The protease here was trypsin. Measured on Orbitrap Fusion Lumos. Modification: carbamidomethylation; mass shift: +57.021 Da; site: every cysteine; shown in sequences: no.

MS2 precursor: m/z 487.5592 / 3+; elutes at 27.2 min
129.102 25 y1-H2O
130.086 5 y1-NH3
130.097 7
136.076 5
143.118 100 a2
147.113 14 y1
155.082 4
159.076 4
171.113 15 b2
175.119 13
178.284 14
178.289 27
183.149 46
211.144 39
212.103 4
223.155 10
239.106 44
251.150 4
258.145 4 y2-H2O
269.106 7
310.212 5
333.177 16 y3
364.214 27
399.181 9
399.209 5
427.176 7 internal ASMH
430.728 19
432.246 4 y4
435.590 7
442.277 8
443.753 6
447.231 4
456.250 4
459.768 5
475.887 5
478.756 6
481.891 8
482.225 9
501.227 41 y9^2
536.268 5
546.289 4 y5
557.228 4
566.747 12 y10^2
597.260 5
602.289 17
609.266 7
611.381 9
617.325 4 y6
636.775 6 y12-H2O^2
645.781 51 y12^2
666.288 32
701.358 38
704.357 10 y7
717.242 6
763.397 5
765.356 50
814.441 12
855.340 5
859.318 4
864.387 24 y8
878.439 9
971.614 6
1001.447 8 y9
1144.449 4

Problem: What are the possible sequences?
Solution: GIASMHCSANVGEK - 0.99

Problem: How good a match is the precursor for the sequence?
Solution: By calculation the m/z is 487.5589, which means an error of +0.7 ppm.